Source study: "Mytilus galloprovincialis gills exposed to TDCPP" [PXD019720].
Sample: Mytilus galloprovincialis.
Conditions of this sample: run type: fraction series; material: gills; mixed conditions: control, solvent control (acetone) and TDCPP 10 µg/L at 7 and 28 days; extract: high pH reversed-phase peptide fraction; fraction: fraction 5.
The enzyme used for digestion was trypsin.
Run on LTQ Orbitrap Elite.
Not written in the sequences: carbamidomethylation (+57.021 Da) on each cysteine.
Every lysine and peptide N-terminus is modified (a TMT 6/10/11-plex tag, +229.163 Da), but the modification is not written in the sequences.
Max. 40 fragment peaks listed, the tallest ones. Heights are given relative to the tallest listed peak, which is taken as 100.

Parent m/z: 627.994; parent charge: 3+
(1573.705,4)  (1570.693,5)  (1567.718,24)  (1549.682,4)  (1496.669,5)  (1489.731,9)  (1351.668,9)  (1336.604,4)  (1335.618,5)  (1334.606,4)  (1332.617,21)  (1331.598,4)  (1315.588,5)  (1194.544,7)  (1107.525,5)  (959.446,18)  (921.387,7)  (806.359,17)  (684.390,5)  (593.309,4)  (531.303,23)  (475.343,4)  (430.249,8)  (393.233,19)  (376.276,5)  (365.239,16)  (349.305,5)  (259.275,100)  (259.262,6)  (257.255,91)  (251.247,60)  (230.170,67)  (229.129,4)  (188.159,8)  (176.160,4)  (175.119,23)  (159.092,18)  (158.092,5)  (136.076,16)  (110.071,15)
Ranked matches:
1) YPNKDCDVWAR, very high, 99%
Modified residues: only the fixed ones | Theoretical neutral mass: 1880.9609 Da | Cleavages seen: 5 of 10 | From protein: Metalloendopeptidase (MGAL_10B038792, A0A8B6CNH6) | Protein positions: 537-547 | Organism: Mytilus galloprovincialis | Order taken from the database: P2-K4, C6-D7, V8-A10
Ions assigned:
(1573.705,4)[?]  (1570.693,5)[?]  (1567.718,24)[?]  (1549.682,4)[?]  (1496.669,5)[?]  (1489.731,9)[y10]  (1351.668,9)[b7]  (1336.604,4)[?]  (1335.618,5)[?]  (1334.606,4)[?]  (1332.617,21)[?]  (1331.598,4)[?]  (1315.588,5)[?]  (1194.544,7)[?]  (1107.525,5)[?]  (959.446,18)[int(PNKDCD)]  (921.387,7)[y7]  (806.359,17)[y6]  (684.390,5)[int(PNKD)]  (593.309,4)[?]  (531.303,23)[y4]  (475.343,4)[?]  (430.249,8)[?]  (393.233,19)[b1]  (376.276,5)[?]  (365.239,16)[a1]  (349.305,5)[?]  (259.275,100)[?]  (259.262,6)[?]  (257.255,91)[?]  (251.247,60)[?]  (230.170,67)[cleaved tag]  (229.129,4)[y2-NH3]  (188.159,8)[?]  (176.160,4)[?]  (175.119,23)[y1]  (159.092,18)[imm W]  (158.092,5)[y1-NH3]  (136.076,16)[imm Y]  (110.071,15)[?]